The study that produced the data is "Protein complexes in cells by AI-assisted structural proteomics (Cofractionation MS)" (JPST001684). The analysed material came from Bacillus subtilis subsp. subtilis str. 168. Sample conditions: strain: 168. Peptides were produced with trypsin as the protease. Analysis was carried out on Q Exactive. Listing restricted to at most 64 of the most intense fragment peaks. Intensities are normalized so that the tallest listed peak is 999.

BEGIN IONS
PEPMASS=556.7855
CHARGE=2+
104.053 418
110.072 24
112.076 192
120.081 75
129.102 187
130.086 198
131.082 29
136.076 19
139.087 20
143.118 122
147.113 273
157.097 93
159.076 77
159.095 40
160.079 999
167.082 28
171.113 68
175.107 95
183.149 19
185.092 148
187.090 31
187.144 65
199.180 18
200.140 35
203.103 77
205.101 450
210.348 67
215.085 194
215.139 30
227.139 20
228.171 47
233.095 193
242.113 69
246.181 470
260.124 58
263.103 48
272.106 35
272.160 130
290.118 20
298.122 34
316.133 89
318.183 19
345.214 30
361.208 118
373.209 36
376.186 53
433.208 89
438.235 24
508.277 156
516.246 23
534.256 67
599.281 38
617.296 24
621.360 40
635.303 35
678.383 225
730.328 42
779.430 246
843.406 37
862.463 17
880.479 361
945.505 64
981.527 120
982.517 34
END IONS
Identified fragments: 104.053 (Imm-M), 120.081 (Imm-F), 129.102 (y(1)-H2O), 130.086 (y(1)-NH3), 131.082 (int TG-CO), 143.118 (int GL-CO), 147.113 (y(1)), 159.076 (int TG), 171.113 (int GL), 175.107 (int TT-CO), 185.092 (int TT-H2O), 203.103 (int TT), 205.101 (a(2)), 215.085 (b(2)-H2O), 228.171 (y(2)-H2O), 233.095 (b(2)), 242.113 (int TTG-H2O), 246.181 (y(2)), 260.124 (int TTG), 263.103 (int FD), 272.160 (int TGL), 316.133 (b(3)-H2O), 318.183 (int GLF), 361.208 (y(3)), 373.209 (int TTGL), 376.186 (int LFD), 433.208 (int GLFD), 508.277 (y(4)), 621.360 (y(5)), 678.383 (y(6)), 779.430 (y(7)), 862.463 (y(8)-H2O), 880.479 (y(8)), 981.527 (y(9))
Suggested sequence: MTTTGLFDVK
Estimated probability: 0.99
Alternatives: nothing close
Calculated mass: 1111.5583 Da
Error: -1.7 ppm
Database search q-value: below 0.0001
Protein match: Adenine deaminase (adeC, P39761)
Protein positions: 560-569
Protein's organism: Bacillus subtilis
Residues the ladder does not order: none